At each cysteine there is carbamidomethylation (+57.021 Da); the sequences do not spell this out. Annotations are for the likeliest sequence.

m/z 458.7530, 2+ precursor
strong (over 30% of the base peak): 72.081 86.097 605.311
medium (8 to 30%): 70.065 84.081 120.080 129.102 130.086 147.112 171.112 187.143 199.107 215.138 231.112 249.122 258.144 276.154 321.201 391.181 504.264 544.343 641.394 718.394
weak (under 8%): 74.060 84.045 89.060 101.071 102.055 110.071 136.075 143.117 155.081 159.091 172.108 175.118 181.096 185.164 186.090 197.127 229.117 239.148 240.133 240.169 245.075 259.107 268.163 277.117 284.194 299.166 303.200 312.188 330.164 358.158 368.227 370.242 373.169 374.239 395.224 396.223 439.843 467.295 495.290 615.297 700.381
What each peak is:
| m/z | ion |
|---|---|
| 86.097 | Imm-L/I |
| 72.081 | Imm-V |
| 605.311 | y(5) |
| 129.102 | y(1)-18 |
| 276.154 | y(2) |
| 391.181 | y(3) |
| 147.112 | y(1) |
| 258.144 | y(2)-18 |
| 187.143 | internal LT-28 |
| 84.081 | Imm-K-17 |
| 718.394 | y(6) |
| 171.112 | a(2) |
| 215.138 | internal LT |
| 504.264 | y(4) |
| 199.107 | b(2) |
| 130.086 | y(1)-17 |
| 74.060 | Imm-T |
| 102.055 | Imm-E |
| 330.164 | internal TID |
| 84.045 | Imm-E-18 |
| 700.381 | y(6)-18 |
| 312.188 | b(3) |
| 245.075 | internal DE |
| 284.194 | a(3) |
| 229.117 | internal ID |
| 395.224 | b(4)-18 |
| 373.169 | y(3)-18 |
| 197.127 | internal LT-18 |
| 181.096 | b(2)-18 |
| 358.158 | internal IDE |
Possible sequences: {"[+27.9949]-AVLTIDEK": "85%"}
Modified residues: formylation on the N-terminus
Error: +0.1 ppm
Intensity explained: 67%
Bonds covered: 6 of 7
Order not fixed by the main ion series: A1-V2

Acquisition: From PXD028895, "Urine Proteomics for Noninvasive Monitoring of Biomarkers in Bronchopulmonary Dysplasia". The material is from Homo sapiens. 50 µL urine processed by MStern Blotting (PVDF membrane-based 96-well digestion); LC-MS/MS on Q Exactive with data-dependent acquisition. Recorded for this sample: material: urine; time: within 72 hours of birth; extract: MStern Blotting tryptic digest. The enzyme used for digestion was trypsin. MS/MS on Q Exactive, fragmentation by HCD.